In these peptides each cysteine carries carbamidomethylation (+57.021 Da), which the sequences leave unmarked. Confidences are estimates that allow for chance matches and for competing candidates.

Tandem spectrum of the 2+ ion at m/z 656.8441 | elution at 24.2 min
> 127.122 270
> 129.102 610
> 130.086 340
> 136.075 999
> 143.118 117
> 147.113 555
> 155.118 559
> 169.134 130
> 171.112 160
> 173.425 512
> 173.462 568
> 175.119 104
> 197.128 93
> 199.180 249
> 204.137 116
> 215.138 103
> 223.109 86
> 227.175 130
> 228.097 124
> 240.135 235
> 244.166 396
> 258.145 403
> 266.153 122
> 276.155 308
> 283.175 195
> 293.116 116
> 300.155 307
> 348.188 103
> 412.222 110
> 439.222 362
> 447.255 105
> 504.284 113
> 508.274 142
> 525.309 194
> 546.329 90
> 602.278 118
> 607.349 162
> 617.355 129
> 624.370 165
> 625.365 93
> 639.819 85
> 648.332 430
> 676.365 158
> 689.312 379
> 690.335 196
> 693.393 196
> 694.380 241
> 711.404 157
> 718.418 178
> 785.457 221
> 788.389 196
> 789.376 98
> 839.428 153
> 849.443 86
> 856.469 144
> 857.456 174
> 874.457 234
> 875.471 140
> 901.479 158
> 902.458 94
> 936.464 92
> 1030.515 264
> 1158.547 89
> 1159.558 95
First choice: [Delta:H(2)C(2)]-KQELVSYYEK
How sure: 0.90
Modifications: an acetaldehyde adduct on the N-terminus; Monoisotopic mass: 1311.6711 Da; Error: +2.0 ppm; Source protein: DegT/DnrJ/EryC1/StrS aminotransferase family protein (HMPREF0397_1958, D5RFH3); Position in protein: 290-299; Observed mass: 1311.674 Da
Marked peaks: 127.122 is a1, 129.102 is y1-H2O, 130.086 is y1-NH3, 136.075 is Imm-Y, 147.113 is y1, 155.118 is b1, 258.145 is y2-H2O, 266.153 is b2-NH3, 276.155 is y2, 283.175 is b2, 293.116 is int(YE), 412.222 is b3, 439.222 is y3, 508.274 is b4-NH3, 525.309 is b4, 602.278 is y4, 607.349 is b5-NH3, 624.370 is b5, 648.332 is prec-NH3²⁺, 689.312 is y5, 693.393 is b6-H2O, 694.380 is b6-NH3, 711.404 is b6, 788.389 is y6, 856.469 is b7-H2O, 857.456 is b7-NH3, 874.457 is b7, 901.479 is y7, 1030.515 is y8, 1158.547 is y9, 1159.558 is y9+i

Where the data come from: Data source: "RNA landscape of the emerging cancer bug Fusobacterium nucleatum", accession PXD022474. This sample is of Fusobacterium nucleatum subsp. nucleatum ATCC 23726 origin. The sample: strain: ATCC 23726. Peptides were produced with trypsin as the protease. Instrument: Orbitrap Fusion; fragmentation: HCD.